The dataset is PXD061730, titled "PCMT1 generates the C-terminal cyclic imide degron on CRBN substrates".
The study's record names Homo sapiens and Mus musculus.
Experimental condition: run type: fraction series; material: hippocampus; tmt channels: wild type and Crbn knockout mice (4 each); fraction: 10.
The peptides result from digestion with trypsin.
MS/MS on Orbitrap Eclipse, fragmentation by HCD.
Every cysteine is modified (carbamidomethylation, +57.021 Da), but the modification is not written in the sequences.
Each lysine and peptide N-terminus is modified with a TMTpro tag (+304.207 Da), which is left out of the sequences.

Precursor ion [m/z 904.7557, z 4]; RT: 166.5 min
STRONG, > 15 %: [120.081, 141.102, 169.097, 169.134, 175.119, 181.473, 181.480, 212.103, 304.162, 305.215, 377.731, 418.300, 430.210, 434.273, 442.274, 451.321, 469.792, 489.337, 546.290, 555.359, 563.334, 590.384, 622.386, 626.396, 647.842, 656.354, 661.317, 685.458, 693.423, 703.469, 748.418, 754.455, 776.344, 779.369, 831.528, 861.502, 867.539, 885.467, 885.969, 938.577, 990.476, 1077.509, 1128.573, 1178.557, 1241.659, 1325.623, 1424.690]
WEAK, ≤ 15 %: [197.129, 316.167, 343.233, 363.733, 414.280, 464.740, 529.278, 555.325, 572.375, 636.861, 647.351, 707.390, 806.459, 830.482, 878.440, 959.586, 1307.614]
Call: HIAQLAGNSDLILPVPAFNVIN[-17.0265]GGSHAGNK
Chance of being right: 0.65
Alternatives: HIAQLAGNSDLILPVPAFN[-17.0265]VINGGSHAGNK (0.05); another sequence or form (0.30)
Observed mass: 3614.994 Da
Fragment annotation (best match): 451.32 y1 +K | 622.39 y3 +GN | 693.42 y4 +A | 830.48 y5 +H | 1128.57 y9 | 1241.66 y10 +I | 885.47 y15^2 | 442.27 b1 +H | 555.36 b2 +I | 626.40 b3 +A | 754.46 b4 +Q | 377.73 b4^2 | 867.54 b5 +L | 434.27 b5^2 | 938.58 b6 +A | 469.79 b6^2 | 555.33 b8^2 +GN | 656.35 b10^2 +SD | 647.35 b10-H2O^2 | 647.84 b10-NH3^2 | 414.28 a1 | 141.10 int(PA-CO) | 169.10 int(PA) | 169.13 int(PV-CO) | 197.13 int(PV) | 316.17 int(PAF) | 430.21 int(PAFN) | 529.28 int(PAFNV) | 120.08 immonium F | 305.22 cleaved tag | 885.97 y15^2 isotope